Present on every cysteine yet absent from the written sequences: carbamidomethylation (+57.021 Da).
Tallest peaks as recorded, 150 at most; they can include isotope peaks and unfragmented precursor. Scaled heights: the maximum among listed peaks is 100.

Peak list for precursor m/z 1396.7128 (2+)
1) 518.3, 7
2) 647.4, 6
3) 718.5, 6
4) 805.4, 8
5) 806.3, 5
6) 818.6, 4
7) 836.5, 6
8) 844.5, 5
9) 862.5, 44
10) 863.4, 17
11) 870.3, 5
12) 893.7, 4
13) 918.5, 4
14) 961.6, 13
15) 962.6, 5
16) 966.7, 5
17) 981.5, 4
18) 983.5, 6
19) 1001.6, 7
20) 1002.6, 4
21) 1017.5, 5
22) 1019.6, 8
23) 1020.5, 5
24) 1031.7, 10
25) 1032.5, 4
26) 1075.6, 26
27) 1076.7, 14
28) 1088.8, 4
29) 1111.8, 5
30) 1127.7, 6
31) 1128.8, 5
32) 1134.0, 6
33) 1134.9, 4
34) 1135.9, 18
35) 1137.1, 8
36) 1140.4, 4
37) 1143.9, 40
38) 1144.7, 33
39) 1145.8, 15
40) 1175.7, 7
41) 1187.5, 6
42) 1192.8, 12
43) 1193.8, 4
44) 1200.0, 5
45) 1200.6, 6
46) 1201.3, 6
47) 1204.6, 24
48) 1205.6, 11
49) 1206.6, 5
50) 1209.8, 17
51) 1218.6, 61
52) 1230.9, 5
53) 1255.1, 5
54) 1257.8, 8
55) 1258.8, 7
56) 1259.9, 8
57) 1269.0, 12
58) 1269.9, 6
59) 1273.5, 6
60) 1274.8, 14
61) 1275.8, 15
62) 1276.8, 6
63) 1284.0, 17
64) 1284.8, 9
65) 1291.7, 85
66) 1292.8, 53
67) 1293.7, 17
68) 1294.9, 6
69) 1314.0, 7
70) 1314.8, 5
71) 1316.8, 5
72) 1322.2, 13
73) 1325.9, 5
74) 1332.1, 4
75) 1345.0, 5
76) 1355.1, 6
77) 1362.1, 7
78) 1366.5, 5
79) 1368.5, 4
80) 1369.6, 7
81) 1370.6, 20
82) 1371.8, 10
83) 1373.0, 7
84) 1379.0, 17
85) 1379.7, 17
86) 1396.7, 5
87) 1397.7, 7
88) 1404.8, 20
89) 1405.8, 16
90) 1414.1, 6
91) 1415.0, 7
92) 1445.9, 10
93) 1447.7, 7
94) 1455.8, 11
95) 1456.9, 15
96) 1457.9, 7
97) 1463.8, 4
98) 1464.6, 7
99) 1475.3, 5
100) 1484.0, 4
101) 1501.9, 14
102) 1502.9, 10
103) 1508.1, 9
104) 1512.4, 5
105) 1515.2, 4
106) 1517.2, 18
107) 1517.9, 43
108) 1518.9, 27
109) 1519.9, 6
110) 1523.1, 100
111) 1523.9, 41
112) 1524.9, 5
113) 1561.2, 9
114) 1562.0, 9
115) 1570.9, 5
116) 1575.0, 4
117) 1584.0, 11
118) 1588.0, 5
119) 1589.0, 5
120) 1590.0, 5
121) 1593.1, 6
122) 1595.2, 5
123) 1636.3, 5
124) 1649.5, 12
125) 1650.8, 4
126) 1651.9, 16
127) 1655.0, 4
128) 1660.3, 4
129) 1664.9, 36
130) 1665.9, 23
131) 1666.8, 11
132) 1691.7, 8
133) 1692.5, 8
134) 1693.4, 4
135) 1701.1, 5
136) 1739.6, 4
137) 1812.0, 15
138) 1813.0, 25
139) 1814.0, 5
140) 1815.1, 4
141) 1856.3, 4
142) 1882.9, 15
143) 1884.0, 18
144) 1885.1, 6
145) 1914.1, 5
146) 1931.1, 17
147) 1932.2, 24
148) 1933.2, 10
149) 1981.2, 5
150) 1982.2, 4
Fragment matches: 518.3: y4; 647.4: y5; 718.5: y6; 805.4: y7; 862.5: y8; 961.6: y9; 1075.6: y10; 1204.6: y11; 1291.7: y12; 1404.8: y13; 1517.9: y14; 1664.9: y15; 1812.0: y16; 1882.9: y17; 1218.6: y22^2; 1284.0: y23^2; 1275.8: b11; 1501.9: b13; 1589.0: b14; 1931.1: b17; 844.5: y8-18; 1257.8: b11-18; 1484.0: b13-18; 1570.9: b14-18; 1701.1: b15-17; 1914.1: b17-17; 863.4: y8 M+1; 962.6: y9 M+1; 1076.7: y10 M+1; 1205.6: y11 M+1; 1276.8: b11 M+1; 1292.8: y12 M+1; 1405.8: y13 M+1; 1502.9: b13 M+1; 1518.9: y14 M+1; 1590.0: b14 M+1; 1665.9: y15 M+1; 1884.0: y17 M+1; 1932.2: b17 M+1
ID: LLMPLVNEAFFLLSENVGSAEDIDR (99%)
Modifications: none
Matched intensity: 42%
Cleavages seen: 16 of 24
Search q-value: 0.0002
From protein: 3-hydroxybutyryl-CoA dehydrogenase (CHLRE_12g534350v5, A0A2K3D509)
Precursor neutral mass: 2791.411 Da

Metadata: Origin (species): Chlamydomonas reinhardtii. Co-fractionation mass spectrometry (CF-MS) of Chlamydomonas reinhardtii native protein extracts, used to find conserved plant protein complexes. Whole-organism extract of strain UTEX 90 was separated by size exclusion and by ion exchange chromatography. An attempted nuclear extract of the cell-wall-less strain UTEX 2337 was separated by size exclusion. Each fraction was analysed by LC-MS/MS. The peptides come from proteins digested with trypsin. Fragment tolerance: 0.5 m/z.